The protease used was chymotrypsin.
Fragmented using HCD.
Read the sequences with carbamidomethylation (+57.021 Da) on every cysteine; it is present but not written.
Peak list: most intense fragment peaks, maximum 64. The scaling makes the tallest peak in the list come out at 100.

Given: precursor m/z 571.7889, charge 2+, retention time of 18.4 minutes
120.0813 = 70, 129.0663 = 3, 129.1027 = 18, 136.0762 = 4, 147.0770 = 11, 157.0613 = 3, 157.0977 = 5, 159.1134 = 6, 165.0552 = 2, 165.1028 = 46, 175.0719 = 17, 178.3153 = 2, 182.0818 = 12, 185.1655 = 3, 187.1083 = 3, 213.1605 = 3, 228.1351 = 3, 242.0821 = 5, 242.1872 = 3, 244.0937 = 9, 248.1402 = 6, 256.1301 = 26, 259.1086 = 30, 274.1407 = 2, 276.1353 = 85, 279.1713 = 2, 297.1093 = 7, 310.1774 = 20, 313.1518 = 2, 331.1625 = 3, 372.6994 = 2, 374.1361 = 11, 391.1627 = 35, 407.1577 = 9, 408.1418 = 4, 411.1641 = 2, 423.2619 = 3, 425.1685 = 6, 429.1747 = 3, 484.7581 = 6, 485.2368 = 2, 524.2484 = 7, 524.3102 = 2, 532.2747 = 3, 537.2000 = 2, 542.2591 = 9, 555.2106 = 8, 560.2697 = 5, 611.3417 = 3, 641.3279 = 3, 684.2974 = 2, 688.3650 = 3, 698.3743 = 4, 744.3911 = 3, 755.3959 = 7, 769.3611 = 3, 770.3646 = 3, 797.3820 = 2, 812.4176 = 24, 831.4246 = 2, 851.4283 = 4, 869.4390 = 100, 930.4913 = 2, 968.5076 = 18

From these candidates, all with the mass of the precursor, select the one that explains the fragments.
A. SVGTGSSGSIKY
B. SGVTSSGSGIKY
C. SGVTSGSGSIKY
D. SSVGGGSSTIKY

D = SSVGGGSSTIKY.

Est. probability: 0.99
Fragment annotation:
869.4390 → y(9)
256.1301 → b(3)-H2O
812.4176 → y(8)
310.1774 → y(2)
968.5076 → y(10)
175.0719 → b(2)
182.0818 → y(1)
147.0770 → a(2)
755.3959 → y(7)
484.7581 → y(10)++
851.4283 → y(9)-H2O
136.0762 → immonium Y
698.3743 → y(6)
423.2619 → y(3)
331.1625 → b(4)
157.0613 → b(2)-H2O
611.3417 → y(5)
274.1407 → b(3)
313.1518 → b(4)-H2O
524.3102 → y(4)